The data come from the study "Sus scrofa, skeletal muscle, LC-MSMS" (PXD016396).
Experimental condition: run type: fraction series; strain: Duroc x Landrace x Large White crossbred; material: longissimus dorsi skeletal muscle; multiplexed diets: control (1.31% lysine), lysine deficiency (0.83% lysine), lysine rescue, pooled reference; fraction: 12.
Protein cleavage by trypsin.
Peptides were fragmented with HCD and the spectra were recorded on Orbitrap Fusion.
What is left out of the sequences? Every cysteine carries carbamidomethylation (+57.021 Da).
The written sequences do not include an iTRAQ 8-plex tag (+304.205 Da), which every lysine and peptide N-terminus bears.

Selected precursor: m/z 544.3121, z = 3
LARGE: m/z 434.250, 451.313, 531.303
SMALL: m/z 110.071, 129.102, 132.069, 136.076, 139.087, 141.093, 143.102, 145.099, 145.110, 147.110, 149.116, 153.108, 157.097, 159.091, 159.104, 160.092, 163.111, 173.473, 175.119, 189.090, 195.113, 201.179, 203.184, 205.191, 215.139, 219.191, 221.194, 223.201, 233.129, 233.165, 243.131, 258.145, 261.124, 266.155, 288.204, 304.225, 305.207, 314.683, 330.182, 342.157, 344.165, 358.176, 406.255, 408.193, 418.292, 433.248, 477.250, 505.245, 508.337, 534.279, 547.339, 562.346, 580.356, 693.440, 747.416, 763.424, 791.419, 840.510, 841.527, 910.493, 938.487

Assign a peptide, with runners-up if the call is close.
EPPYFLEK (confident)

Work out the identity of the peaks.
y1 at 451.31; y2 at 580.36; y3 at 693.44; y4 at 840.51; b1 at 434.25; b2 at 531.30; b4 at 791.42; b5 at 938.49; y2-H2O at 562.35; a1 at 406.26; a4 at 763.42; a5 at 910.49; PP internal at 195.11; LE-CO internal at 215.14; LE internal at 243.13; PY internal at 261.12; PPY internal at 358.18; PPYF internal at 505.25; Imm-Y at 136.08

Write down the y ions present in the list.
y1, y2, y3 and y4.

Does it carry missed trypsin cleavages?
No, none.

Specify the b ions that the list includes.
b1, b2, b4 and b5.

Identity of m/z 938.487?
m/z: 938.487 | Ion: b5 | Description: the first 5 residues (EPPYF), charge 1+